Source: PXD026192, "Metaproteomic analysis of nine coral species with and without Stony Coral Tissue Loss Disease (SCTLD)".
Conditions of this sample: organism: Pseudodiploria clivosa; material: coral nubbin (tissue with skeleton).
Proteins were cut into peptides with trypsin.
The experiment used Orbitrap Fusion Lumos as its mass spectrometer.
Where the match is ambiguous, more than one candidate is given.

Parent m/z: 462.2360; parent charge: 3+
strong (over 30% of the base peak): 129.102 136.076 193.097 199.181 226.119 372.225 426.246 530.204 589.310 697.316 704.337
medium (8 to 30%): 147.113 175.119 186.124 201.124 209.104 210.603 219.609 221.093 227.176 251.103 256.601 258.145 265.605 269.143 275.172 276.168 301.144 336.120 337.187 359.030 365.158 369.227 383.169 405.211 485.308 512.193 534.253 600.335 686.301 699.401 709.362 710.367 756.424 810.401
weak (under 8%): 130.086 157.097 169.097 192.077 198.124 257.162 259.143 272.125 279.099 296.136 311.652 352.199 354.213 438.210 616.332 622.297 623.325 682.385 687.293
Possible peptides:
#1 AHSSM[Oxidation]VGVN[Deamidated]LPQK, probability 99%
Modifications: oxidation on M5 and deamidation on N9 | Error: +3.3 ppm | Order not fixed by the main ion series: A1-H2
Labelled peaks: 147.113 -> y(1) | 275.172 -> y(2) | 372.225 -> y(3) | 485.308 -> y(4) | 600.335 -> y(5) | 699.401 -> y(6) | 756.424 -> y(7) | 209.104 -> b(2) | 296.136 -> b(3) | 383.169 -> b(4) | 530.204 -> b(5) | 265.605 -> b(5)(2+) | 129.102 -> y(1)-H2O | 130.086 -> y(1)-NH3 | 257.162 -> y(2)-H2O | 258.145 -> y(2)-NH3 | 354.213 -> y(3)-H2O | 365.158 -> b(4)-H2O | 512.193 -> b(5)-H2O | 256.601 -> b(5)-H2O(2+) | 622.297 -> b(7)-CH4SO | 272.125 -> internal GVN[Deamidated]